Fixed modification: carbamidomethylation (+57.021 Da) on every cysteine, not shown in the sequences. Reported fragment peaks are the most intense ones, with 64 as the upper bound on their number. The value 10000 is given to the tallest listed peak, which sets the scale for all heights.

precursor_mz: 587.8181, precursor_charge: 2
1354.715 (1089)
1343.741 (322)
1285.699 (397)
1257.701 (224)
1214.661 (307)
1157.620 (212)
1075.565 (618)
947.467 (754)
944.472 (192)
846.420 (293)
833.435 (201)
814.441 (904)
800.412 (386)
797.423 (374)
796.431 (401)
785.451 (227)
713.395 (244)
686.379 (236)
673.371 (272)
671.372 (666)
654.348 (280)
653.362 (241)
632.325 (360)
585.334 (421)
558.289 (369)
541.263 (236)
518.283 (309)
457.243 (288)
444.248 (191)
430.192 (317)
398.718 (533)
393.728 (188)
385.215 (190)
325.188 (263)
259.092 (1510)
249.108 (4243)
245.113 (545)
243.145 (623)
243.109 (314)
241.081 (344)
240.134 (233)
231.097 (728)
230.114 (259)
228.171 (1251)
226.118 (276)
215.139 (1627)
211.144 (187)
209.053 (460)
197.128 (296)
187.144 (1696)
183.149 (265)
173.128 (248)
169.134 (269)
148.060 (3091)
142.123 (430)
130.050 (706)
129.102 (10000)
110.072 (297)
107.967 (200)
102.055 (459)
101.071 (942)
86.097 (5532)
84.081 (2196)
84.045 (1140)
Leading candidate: VKTDVNKIEE (prob. 99%)
Theoretical neutral mass: 1173.6241 Da
Intensity explained: 37%
Backbone bonds with an ion: 8 of 9
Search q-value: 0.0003
Measured neutral mass: 1173.622 Da
Residues the ladder does not order: I8-E9
Annotation:
ion	m/z
immonium E-H2O	84.05
immonium K-NH3	84.08
immonium L/I	86.10
immonium E	102.06
y1-H2O	130.05
y1	148.06
b2-NH3	211.14
b2	228.17
y2-H2O	259.09
int TDVN	430.19
b4	444.25
int DVNK	457.24
y4	518.28
y5	632.33
b7	785.45
y7	846.42
y8	947.47
y9	1075.57

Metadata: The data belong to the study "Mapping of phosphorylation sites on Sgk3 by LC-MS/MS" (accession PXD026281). Sample source (organism): Homo sapiens. Digestion: Glu-C. What were the spectra measured on? Q Exactive. The peak lists were processed by MaxQuant, which moves fragments of known charge to their 1+ m/z.